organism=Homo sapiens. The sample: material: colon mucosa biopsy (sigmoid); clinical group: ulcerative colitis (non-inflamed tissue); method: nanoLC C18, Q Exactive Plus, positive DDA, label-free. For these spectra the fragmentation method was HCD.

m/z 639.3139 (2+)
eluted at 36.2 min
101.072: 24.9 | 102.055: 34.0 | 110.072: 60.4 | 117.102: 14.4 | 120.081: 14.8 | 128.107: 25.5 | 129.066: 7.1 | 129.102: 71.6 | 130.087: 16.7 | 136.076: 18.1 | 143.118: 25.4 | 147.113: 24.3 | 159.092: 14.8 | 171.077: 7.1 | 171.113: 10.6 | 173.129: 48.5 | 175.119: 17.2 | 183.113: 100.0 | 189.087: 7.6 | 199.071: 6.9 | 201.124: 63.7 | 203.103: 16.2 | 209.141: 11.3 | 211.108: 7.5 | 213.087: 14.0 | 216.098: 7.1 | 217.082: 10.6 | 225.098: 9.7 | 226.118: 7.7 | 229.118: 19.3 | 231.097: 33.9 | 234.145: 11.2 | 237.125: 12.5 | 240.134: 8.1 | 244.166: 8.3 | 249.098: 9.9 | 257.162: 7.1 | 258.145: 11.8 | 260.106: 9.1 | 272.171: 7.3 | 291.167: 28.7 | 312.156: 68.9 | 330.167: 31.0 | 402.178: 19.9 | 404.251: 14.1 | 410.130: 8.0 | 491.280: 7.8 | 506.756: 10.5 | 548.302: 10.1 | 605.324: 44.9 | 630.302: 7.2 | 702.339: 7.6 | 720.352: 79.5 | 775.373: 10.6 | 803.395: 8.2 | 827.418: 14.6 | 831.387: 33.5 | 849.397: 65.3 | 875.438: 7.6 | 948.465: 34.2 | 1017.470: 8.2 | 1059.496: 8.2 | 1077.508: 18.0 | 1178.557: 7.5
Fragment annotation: 147.113 y1 +K, 234.145 y2 +S, 291.167 y3 +G, 404.251 y4 +L, 491.280 y5 +S, 548.302 y6 +G, 605.324 y7 +G, 720.352 y8 +N[+0.9840], 849.397 y9 +E, 948.465 y10 +V, 1077.508 y11 +E, 1178.557 y12 +T, 201.124 b2 +VT, 330.167 b3 +E, 129.102 y1-H2O, 130.087 y1-NH3, 702.339 y8-H2O, 831.387 y9-H2O, 1059.496 y11-H2O, 183.113 b2-H2O, 312.156 b3-H2O, 173.129 a2, 143.118 int. LG-CO, 171.113 int. LG, 203.103 int. TE-CO, 211.108 int. EV-H2O, 213.087 int. TE-H2O, 229.118 int. EV, 231.097 int. TE, 240.134 int. GSL-H2O, 258.145 int. GSL, 102.055 imm. E
Best candidate: VTEVEN[+0.9840]GGSLGSK
ID confidence: 99%
Other candidates: n/a
Elemental formula: C52H88N14O23
Matched intensity: 70%
Backbone bonds with an ion: 12 of 12
Source protein: Pyruvate kinase PKM (PKM, P14618)
Residues: 194-206
Species: Homo sapiens
Observed mass: 1276.613 Da
Order taken from the database: none